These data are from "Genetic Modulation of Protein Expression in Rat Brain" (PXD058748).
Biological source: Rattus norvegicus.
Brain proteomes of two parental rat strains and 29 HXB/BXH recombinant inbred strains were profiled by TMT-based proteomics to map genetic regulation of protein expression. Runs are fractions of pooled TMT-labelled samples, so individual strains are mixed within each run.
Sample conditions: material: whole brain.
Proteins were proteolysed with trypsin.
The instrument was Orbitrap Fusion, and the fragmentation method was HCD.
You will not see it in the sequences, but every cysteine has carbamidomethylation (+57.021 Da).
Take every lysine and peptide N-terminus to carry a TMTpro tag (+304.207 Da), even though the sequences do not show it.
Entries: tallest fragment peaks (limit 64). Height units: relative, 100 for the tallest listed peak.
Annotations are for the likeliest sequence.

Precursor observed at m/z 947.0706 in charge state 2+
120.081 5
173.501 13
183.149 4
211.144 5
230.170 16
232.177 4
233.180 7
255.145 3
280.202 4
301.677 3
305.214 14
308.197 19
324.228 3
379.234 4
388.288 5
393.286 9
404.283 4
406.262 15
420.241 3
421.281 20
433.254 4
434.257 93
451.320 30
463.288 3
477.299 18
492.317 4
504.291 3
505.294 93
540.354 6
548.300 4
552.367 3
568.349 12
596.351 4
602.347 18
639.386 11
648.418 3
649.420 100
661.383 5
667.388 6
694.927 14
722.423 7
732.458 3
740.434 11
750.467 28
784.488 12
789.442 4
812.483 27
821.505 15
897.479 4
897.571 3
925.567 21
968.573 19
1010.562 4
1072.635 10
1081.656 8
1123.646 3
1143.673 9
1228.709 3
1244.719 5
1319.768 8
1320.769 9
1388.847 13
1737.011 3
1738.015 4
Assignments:
  649.420 y3
  434.257 b1
  505.294 b2
  451.320 y1
  750.467 y4
  812.483 b5
  925.567 b6
  421.281 int PPII
  308.197 int PPI
  968.573 y6
  477.299 a2
  602.347 b3
  821.505 y5
  406.262 a1
  305.214 intact tag
  694.927 y10(2+)
  1388.847 y10
  784.488 a5
  568.349 int PPIIF
  639.386 int PPIIFA
  1072.635 b7
  1143.673 b8
  1081.656 y7
  1244.719 b9
  120.081 immonium F
  211.144 int PI
  379.234 int APPI
  183.149 int PI-28
  324.228 int PII
  897.571 a6
  552.367 y2
  732.458 y4-18
Sequence: EAPPIIFATPTK [0.99]
Monoisotopic mass: 1892.1268 Da
Backbone bonds with an ion: 10 of 11
Neutral mass: 1892.127 Da
Order not shown by the fragments: P4-I5
Probable co-eluting peptide: DQLQTFSEEHPVLLTEAPLNPR (3+), giving b2 548.300, y5 596.351, b3 661.383, y6 667.388, b4 789.442, y8 897.479, y9 1010.562, y10 1123.646, y12 1319.768